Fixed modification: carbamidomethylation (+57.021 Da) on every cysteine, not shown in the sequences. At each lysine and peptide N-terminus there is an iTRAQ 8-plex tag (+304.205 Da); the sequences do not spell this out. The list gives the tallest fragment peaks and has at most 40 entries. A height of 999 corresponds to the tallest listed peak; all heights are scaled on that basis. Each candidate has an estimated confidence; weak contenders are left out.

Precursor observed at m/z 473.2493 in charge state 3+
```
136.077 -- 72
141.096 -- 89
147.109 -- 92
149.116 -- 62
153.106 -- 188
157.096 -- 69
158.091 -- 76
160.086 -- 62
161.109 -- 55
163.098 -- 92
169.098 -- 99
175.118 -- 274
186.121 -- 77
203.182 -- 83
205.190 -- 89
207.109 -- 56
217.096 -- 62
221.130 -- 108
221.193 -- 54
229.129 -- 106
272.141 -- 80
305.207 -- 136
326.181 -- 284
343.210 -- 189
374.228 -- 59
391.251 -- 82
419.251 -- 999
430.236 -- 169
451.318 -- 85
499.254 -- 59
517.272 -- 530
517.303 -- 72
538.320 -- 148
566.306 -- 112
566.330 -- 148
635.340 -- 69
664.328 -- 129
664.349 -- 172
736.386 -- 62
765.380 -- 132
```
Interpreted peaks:
ion	m/z
y1 +R	175.118
y3 +PA	343.210
y4 +S	430.236
y5 +S	517.272
y6 +F	664.349
y7 +T	765.380
b1 +N	419.251
b2 +F	566.330
y1-NH3	158.091
y2-NH3	229.129
y3-NH3	326.181
y4-NH3^2+	207.109
y5-H2O	499.254
b3-H2O	635.340
b4-H2O	736.386
a2	538.320
internal PA	169.098
First choice: NFSTFSSPAR (firm, 99%)
PTMs: only the fixed ones | Formula: C56[13C]7H96N17[15N]O19 | Monoisotopic mass: 1416.7304 Da | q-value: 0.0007

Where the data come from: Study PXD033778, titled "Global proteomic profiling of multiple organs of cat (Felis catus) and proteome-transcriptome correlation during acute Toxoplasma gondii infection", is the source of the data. Organism of origin: Felis catus. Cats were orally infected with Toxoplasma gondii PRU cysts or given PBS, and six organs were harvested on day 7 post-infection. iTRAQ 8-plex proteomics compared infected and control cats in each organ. Experimental condition: time: 7 days post-infection. enzyme=trypsin. The spectra were recorded on TripleTOF 5600.